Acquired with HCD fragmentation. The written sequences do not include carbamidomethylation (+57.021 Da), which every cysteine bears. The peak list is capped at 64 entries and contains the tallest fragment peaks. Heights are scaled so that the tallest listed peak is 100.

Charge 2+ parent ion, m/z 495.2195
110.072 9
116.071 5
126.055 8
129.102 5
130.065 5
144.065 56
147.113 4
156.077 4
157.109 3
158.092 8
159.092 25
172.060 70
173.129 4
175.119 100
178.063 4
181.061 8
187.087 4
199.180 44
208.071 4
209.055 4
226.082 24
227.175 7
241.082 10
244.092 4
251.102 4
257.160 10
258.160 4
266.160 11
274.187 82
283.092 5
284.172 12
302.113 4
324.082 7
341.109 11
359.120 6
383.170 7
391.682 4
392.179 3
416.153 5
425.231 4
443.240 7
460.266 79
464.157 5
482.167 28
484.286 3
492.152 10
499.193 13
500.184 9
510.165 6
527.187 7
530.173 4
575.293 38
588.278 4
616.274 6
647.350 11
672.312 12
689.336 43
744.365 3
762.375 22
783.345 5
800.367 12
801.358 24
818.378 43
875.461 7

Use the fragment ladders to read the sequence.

Neutral precursor mass: 988.424 Da, from m/z 495.2195 at charge 2+.

y ladder, read from the C-terminal end, beginning with water plus a proton (19.018):
y1 175.119: +156.101 = R
y2 274.187: +99.068 = V
y3 460.266: +186.079 = W
y4 575.293: +115.027 = D
y5 689.336: +114.043 = N
y6 818.378: +129.042 = E
From the last y ion to the intact peptide (MH+): 171.05 = a gap that could be G + N

The b ions, taken from the N-terminus, build up from a proton (1.007):
b ion 172.060: +171.053 = a gap that could be G + N
b ion 530.173: +358.113 = residues left unassigned
MH+ minus water minus the last b ion: 441.25 = residues left unassigned

Partial sequence: [171.053 Da]ENDWVR.

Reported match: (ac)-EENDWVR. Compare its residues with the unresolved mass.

171.053 = (ac)-E (calculated 171.053)
The peptide's calculated mass is 988.425 Da.

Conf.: 99%
Assignments:
y1	175.119
y2	274.187
y3	460.266
b1	172.060
a1	144.065
y6	818.378
y5	689.336
y4	575.293
Imm-W	159.092
y6-NH3	801.358
int EN-H2O	226.082
y5-NH3	672.312
y6-H2O	800.367
int END-H2O	341.109
y2-NH3	257.160
y1-NH3	158.092
y3-NH3	443.240
int END	359.120
b2-H2O	283.092
int NDW	416.153
int DW	302.113
b4	530.173
int EN	244.092
y1-H2O	157.109
Looks chimeric with: LLDYSLHK, 2+, precursor 494.78. Ions: y1 147.113, b2 227.175, y2 284.172, y4 484.286, y5 647.350, y6 762.375, y7 875.461